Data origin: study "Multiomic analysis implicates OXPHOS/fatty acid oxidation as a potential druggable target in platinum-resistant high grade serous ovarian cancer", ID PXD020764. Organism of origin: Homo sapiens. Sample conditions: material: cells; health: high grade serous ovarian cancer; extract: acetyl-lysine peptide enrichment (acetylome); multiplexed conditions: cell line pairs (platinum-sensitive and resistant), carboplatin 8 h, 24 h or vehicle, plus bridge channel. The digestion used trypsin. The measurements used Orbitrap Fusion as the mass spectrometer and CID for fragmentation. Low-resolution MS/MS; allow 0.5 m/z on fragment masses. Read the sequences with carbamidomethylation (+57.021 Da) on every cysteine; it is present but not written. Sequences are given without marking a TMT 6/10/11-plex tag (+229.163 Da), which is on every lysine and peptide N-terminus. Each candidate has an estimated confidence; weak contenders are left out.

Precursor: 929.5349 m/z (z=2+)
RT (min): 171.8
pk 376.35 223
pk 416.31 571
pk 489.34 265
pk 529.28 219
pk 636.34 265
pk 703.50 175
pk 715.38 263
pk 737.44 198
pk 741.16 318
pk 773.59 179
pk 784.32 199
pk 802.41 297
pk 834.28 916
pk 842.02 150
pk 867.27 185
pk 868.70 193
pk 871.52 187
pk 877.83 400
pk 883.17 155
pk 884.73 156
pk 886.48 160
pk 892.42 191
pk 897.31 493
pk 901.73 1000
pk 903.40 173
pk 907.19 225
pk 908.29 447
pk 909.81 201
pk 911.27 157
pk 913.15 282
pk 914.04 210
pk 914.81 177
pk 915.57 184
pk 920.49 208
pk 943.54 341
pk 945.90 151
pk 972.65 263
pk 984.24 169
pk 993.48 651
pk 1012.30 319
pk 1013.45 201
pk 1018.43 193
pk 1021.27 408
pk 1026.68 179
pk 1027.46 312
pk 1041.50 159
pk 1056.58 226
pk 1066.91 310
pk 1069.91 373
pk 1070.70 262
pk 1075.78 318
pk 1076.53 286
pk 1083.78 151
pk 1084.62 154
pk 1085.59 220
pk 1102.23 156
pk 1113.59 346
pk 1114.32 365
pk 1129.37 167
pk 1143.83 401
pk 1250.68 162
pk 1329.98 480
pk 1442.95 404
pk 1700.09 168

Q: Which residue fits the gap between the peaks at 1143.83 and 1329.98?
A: Taking the difference yields 186.15, in agreement with tryptophan (W), residue mass 186.08.

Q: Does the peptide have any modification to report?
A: No, none.

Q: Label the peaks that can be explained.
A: 416.31 [b2] | 529.28 [b3] | 715.38 [b4] | 773.59 [y7] | 784.32 [b5-H2O] | 802.41 [b5] | 868.70 [y8-H2O] | 886.48 [y8] | 915.57 [b6] | 920.49 [precursor-H2O^2] | 943.54 [y9] | 972.65 [b7] | 1056.58 [y10] | 1085.59 [b8] | 1143.83 [y11] | 1329.98 [y12] | 1442.95 [y13]

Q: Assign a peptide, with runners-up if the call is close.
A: ADIWSLGITAIELAR - very high

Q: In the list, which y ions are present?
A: y7, y8, y9, y10, y11, y12 and y13.

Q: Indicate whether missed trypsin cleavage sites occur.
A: The peptide contains none.

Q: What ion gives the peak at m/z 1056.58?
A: At m/z 1056.58: y10, corresponding to the last 10 residues (LGITAIELAR), charge 1+.

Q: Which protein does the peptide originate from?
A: Serine/threonine-protein kinase 24 (STK24, Q9Y6E0), residues 212 to 226.